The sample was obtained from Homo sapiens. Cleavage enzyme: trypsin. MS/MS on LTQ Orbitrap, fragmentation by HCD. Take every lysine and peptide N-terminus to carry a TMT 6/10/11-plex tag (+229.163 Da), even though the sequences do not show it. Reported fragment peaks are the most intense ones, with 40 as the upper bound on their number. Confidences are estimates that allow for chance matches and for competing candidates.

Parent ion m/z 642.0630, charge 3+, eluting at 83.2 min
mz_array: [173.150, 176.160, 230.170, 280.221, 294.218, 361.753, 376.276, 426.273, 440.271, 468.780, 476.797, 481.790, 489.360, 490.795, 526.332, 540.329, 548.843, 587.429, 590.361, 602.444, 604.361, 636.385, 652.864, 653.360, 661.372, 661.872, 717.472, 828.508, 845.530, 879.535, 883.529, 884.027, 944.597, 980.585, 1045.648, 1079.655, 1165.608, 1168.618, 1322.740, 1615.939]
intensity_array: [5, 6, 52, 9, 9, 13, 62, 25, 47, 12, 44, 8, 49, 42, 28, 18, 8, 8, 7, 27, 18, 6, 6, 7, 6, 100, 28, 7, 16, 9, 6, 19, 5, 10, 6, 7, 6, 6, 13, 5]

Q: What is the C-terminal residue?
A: That is lysine (K).

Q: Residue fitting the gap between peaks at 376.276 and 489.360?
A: The residue mass of leucine or isoleucine (L/I) is 113.084, which matches the gap of 113.084.

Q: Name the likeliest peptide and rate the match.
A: KYETVQDILK
Conf.: firm, 99%

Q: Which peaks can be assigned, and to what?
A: b7 2+ 661.872 | y1 376.276 | whole tag 230.170 | y2 489.360 | b3 2+ 440.271 | b4 2+ 490.795 | y4 717.472 | y3 602.444 | b6 2+ 604.361 | b5 2+ 540.329 | y5 845.530 | b7 1322.740 | b4 980.585 | b3 879.535 | b1 2+ 294.218 | b1 587.429 | b4-H2O 2+ 481.790 | b7-NH3 2+ 653.360 | y5-NH3 828.508 | b5 1079.655 | y7 1045.648 | b7-H2O 2+ 652.864 | p-NH3 3+ 636.385 | y6 944.597

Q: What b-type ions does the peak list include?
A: b1, b3, b4, b5, b6 and b7.

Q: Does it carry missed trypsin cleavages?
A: 1 (after K1).

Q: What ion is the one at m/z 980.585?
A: The signal at m/z 980.585 corresponds to b4, namely the first 4 residues (KYET), charge 1+.